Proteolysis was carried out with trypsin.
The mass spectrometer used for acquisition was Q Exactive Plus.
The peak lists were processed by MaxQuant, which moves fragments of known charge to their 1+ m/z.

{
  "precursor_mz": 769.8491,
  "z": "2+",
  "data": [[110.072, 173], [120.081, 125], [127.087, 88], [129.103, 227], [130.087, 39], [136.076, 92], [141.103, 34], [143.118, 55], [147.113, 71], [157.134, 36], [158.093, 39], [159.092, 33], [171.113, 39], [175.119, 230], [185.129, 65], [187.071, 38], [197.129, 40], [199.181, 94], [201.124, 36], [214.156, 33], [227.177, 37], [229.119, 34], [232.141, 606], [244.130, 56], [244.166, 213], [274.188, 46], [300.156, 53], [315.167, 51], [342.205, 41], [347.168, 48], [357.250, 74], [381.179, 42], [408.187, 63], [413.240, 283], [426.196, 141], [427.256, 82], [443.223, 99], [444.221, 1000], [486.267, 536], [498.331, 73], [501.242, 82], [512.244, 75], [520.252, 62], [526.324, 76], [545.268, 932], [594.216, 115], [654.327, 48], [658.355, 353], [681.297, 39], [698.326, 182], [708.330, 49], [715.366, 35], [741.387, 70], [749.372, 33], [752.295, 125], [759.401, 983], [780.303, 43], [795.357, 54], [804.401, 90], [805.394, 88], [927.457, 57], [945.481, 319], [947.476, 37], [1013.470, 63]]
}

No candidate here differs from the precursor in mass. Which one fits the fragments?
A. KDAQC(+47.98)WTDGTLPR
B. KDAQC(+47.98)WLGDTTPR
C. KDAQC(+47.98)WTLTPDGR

C - KDAQC(+47.98)WTLTPDGR.

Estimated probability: 90%
Assigned peaks:
y(4)	444.22
y(7)	759.40
y(5)	545.27
y(2)	232.14
y(6)	658.36
y(8)	945.48
int. TLTP	413.24
y(1)	175.12
b(4)-NH3	426.20
b(5)	594.22
b(4)	443.22
y(7)-H2O	741.39
b(2)	244.13
b(3)	315.17
y(3)	347.17
b(6)	780.30
y(1)-NH3	158.09
int. DA	187.07
Imm-W	159.09